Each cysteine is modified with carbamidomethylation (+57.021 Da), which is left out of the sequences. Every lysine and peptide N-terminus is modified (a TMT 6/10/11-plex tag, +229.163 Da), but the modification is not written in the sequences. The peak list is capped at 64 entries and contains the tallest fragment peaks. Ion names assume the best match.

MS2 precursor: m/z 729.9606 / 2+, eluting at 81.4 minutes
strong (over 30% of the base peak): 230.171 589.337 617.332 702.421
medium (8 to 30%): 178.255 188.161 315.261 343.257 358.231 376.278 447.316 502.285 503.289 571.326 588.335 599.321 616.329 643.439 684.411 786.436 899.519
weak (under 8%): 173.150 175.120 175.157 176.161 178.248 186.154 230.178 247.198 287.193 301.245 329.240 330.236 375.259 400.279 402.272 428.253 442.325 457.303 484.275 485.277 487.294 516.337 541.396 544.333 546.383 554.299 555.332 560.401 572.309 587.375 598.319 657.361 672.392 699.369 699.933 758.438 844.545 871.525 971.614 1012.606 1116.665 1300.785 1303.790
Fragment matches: 230.171 intact tag; 315.261 a1; 343.257 b1; 376.278 y1; 400.279 b2; 447.316 y2; 457.303 b3; 516.337 a4; 544.333 b4; 560.401 y3; 672.392 b6; 758.438 a7; 786.436 b7; 844.545 y6; 871.525 a8; 899.519 b8; 1012.606 b9; 1116.665 y10
Peptide matches:
1. IGGSAGNIIAK (confident)
Elemental formula: C59[13C]8H117N15[15N]2O18 | Monoisotopic mass: 1457.8972 Da | Error: +6.5 ppm | Matched intensity: 34% | Bond coverage: 10 of 10 | From protein: Peptidase T-like protein (Dhaf_2199, B8FSM2) | Observed mass: 1457.907 Da | Stretches of unproven order: none

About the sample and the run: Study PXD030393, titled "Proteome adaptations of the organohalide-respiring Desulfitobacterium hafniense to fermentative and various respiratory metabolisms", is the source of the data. Source organism: Desulfitobacterium hafniense DCB-2. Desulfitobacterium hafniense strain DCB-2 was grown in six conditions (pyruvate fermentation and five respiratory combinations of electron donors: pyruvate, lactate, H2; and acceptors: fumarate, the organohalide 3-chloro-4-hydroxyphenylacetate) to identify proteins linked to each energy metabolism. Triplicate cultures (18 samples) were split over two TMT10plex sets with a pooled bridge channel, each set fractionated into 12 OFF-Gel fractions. Sample conditions: strain: DCB-2; material: cells; extract: OFF-Gel peptide fraction; fraction: 12. Digestion of the proteins employed trypsin. Data were collected with HCD fragmentation on Orbitrap Fusion Lumos.